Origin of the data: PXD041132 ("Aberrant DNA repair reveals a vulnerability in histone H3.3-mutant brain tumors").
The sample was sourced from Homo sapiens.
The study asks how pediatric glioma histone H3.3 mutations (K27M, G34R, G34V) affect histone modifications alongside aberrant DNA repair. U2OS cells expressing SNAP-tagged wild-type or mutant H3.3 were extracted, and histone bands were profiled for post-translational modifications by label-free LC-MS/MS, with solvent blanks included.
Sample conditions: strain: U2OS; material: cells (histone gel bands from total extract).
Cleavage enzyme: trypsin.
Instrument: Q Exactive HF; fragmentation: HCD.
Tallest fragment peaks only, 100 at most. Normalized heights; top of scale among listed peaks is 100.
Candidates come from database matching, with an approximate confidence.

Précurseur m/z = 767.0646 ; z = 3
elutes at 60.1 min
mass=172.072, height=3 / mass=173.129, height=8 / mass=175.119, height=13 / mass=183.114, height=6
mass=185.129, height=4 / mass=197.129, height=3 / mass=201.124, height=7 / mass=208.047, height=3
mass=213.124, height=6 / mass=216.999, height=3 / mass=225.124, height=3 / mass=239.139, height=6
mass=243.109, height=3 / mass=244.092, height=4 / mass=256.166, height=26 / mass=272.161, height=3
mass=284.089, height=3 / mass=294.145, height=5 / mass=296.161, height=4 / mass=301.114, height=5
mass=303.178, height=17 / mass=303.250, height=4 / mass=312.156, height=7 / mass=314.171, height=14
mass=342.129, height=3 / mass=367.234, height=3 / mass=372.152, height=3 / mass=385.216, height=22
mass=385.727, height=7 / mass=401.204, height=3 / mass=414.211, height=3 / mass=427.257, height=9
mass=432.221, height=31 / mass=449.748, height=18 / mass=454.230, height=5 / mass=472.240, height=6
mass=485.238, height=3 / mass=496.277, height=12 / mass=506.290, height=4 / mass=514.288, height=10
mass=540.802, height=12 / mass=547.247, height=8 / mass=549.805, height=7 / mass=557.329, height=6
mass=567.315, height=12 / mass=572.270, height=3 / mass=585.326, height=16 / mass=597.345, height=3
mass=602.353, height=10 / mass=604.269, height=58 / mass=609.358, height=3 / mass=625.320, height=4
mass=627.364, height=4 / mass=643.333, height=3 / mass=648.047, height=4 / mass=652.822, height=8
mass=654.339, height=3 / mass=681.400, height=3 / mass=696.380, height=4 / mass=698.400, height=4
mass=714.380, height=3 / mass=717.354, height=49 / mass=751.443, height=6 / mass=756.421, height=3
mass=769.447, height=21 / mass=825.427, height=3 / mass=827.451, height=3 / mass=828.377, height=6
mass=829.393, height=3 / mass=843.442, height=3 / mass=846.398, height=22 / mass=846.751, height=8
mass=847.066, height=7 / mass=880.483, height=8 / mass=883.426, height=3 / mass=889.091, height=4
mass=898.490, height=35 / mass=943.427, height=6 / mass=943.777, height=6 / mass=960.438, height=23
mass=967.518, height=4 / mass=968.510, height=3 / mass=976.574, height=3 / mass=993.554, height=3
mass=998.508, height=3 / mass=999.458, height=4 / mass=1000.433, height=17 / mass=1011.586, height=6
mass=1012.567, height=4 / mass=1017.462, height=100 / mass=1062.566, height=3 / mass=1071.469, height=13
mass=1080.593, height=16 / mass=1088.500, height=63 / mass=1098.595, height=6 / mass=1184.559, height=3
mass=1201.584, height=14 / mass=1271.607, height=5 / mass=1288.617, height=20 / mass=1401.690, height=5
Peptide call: AK[Propionyl]ESLK[Propionyl]ELSLAGNELGDEGAR
Reliability: fairly high, 90%
Molecular formula: C97H163N27O37
Mass error: +0.7 ppm
Share of listed intensity explained: 76%
Bond coverage: 17 of 20
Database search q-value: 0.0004
Species: Homo sapiens
Fragment ions: 175.119 y1 +R, 303.178 y3 +GA, 432.221 y4 +E, 547.247 y5 +D, 604.269 y6 +G, 717.354 y7 +L, 846.398 y8 +E, 960.438 y9 +N, 1017.462 y10 +G, 1088.500 y11 +A, 1201.584 y12 +L, 1288.617 y13 +S, 1401.690 y14 +L, 256.166 b2 +AK[Propionyl], 472.240 b4 +ES, 585.326 b5 +L, 769.447 b6 +K[Propionyl], 898.490 b7 +E, 449.748 b7 2+, 506.290 b8 2+ +L, 549.805 b9 2+ +S, 414.211 y4-H2O, 999.458 y10-H2O, 1000.433 y10-NH3, 1071.469 y11-NH3, 1184.559 y12-NH3, 239.139 b2-NH3, 454.230 b4-H2O, 567.315 b5-H2O, 751.443 b6-H2O, 880.483 b7-H2O, 993.554 b8-H2O, 1080.593 b9-H2O, 540.802 b9-H2O 2+, 597.345 b10-H2O 2+, 557.329 a5, 172.072 internal GN, 173.129 internal SL-CO, 183.114 internal SL-H2O, 185.129 internal LA, 201.124 internal SL, 243.109 internal AGN, 244.092 internal NE, 272.161 internal SLA, 296.161 internal K[Propionyl]E-H2O, 301.114 internal GNE, 314.171 internal K[Propionyl]E, 372.152 internal AGNE, 401.204 internal K[Propionyl]ES, 427.257 internal LK[Propionyl]E, 514.288 internal K[Propionyl]ESL